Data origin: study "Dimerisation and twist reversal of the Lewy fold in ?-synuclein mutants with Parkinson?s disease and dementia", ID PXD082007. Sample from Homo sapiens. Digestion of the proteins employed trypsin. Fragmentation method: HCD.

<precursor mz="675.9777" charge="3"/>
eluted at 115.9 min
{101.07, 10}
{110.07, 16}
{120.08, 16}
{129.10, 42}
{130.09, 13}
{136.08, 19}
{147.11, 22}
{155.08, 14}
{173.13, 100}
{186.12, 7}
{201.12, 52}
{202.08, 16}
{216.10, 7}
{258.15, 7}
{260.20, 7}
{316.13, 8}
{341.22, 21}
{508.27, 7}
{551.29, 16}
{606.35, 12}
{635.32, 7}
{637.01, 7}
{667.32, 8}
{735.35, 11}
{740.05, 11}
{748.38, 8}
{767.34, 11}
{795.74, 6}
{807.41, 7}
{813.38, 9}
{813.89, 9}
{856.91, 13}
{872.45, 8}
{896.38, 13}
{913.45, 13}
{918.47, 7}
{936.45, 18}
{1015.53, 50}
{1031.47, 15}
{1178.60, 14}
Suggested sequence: KDVVLMDDDVEC[+57.0215]TMVEK
Confidence: 90%
Competing matches: none
Modified residues: carbamidomethylation on C12; Chemical formula: C83H140N20O32S3; Monoisotopic mass: 2024.9105 Da; Precursor mass error: +0.4 ppm; Intensity explained: 19%; Bonds covered: 4 of 16; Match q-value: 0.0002; Protein match: Protein kinase C theta type (PRKCQ, Q04759); Position in protein: 413-429; Protein's organism: Homo sapiens; Precursor neutral mass: 2024.911 Da; Residues whose order the peaks leave open: K1-D9, C12-E16
Fragment annotation: y1-H2O at 129.10 | y1-NH3 at 130.09 | y1 at 147.11 | y2-H2O at 258.15 | y6 at 767.34 | y7 at 896.38 | b9 at 1031.47